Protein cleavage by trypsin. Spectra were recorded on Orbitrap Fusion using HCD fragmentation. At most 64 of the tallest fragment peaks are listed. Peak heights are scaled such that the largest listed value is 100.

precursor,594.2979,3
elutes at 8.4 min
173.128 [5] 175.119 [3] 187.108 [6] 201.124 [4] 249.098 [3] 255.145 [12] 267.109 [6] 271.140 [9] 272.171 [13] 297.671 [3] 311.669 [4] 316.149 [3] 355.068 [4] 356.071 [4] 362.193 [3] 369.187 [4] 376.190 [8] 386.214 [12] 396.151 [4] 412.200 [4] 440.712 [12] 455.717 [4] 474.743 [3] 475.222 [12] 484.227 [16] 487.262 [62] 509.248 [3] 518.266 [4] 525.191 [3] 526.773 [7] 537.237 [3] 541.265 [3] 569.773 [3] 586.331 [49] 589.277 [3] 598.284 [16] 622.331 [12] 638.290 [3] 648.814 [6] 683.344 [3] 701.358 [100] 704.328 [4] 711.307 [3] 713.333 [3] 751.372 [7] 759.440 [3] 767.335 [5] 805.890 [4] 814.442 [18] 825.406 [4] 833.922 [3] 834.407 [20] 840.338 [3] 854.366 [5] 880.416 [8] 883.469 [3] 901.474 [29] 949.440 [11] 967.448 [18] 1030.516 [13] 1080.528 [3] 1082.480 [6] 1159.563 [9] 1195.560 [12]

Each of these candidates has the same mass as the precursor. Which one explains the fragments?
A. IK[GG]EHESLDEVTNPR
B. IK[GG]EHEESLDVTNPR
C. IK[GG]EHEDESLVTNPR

IK[GG]EHEESLDVTNPR, candidate B. The b and y ions that match come to 16 for A, 24 for B and 17 for C.

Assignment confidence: 99%
Peak identities: int. SL-CO = 173.128; y1 = 175.119; int. SL = 201.124; int. EH-H2O = 249.098; y2-NH3 = 255.145; int. EH = 267.109; y2 = 272.171; b4++ = 311.669; int. SLD = 316.149; y3-NH3 = 369.187; b5++ = 376.190; y3 = 386.214; int. EHE = 396.151; b6++ = 440.712; b7-H2O++ = 475.222; b7++ = 484.227; y4 = 487.262; int. K[GG]EH = 509.248; int. EHEE = 525.191; y5 = 586.331; b9-H2O++ = 589.277; b9++ = 598.284; b4 = 622.331; int. K[GG]EHE = 638.290; y11++ = 648.814; y6-H2O = 683.344; y6 = 701.358; y12-H2O++ = 704.328; y12++ = 713.333; b5 = 751.372; y7 = 814.442; y13++ = 834.407; b6 = 880.416; y8-H2O = 883.469; y8 = 901.474; b7-H2O = 949.440; b7 = 967.448; y9 = 1030.516; b8 = 1080.528; y10 = 1159.563; b9 = 1195.560